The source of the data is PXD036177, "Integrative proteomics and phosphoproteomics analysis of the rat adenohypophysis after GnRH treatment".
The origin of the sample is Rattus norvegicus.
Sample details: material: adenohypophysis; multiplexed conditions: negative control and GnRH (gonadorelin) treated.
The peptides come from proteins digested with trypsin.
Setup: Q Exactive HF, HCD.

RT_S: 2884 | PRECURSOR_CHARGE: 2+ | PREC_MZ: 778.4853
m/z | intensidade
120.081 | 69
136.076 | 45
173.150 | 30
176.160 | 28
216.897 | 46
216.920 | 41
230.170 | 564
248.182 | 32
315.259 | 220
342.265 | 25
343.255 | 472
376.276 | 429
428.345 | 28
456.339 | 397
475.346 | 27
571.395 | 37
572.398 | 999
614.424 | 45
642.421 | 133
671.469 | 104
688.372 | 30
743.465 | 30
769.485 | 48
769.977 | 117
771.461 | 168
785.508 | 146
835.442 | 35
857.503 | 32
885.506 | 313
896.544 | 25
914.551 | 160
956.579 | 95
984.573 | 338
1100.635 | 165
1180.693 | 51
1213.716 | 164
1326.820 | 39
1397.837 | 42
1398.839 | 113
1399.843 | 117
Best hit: [+229.1629]-ILWENVPVK[+229.1629]
Posterior probability: 99%
Modifications: a TMT 6/10/11-plex tag on the N-terminus and a TMT 6/10/11-plex tag on K9
Precursor mass error: +1.4 ppm
Share of listed intensity explained: 88%
Source protein: Galactocerebrosidase (Galc, G3V6H1)
Precursor neutral mass: 1554.956 Da
Order taken from the database: none
Explained peaks: 376.276 is y1, 475.346 is y2, 572.398 is y3, 671.469 is y4, 785.508 is y5, 914.551 is y6, 1100.635 is y7, 1213.716 is y8, 343.255 is b1, 456.339 is b2, 642.421 is b3, 771.461 is b4, 885.506 is b5, 984.573 is b6, 1180.693 is b8, 896.544 is y6-18, 315.259 is a1, 428.345 is a2, 614.424 is a3, 743.465 is a4, 857.503 is a5, 956.579 is a6, 769.485 is p-18^2+, 769.977 is p-17^2+, 230.170 is cleaved tag